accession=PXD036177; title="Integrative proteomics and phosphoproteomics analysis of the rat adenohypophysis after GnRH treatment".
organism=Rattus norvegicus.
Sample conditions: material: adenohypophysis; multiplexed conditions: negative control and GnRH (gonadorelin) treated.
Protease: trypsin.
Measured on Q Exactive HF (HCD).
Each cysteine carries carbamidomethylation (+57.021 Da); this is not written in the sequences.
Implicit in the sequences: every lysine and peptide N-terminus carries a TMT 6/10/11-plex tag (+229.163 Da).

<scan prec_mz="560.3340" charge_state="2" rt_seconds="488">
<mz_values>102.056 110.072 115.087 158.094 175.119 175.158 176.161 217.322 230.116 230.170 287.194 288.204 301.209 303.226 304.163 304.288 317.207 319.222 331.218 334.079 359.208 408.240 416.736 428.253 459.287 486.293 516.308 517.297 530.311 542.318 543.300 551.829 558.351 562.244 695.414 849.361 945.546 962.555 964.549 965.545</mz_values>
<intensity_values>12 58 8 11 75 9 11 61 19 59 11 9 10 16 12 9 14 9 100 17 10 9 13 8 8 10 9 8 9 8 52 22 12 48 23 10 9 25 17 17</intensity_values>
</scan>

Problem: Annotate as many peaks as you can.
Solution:
y1: 175.119
y2: 288.204
b1: 317.207
b3: 558.351
b4: 695.414
b5(2+): 416.736
b6: 945.546
y1-17: 158.094
y3-17: 408.240
prec-17(2+): 551.829
immonium H: 110.072
intact tag: 230.170

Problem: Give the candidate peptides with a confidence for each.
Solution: SIQHHLR
Posterior probability: 90%

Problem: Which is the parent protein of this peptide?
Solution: Vacuolar protein sorting-associated protein VTA1 homolog (Vta1, A6JP73), residues 16 to 22.

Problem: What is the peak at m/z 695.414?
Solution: Peak at m/z 695.414, assigned b4: the first 4 residues (SIQH), charge 1+.

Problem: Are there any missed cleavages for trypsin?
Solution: None.

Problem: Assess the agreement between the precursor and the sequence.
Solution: m/z (calc) = 560.3329; error = +2.0 ppm.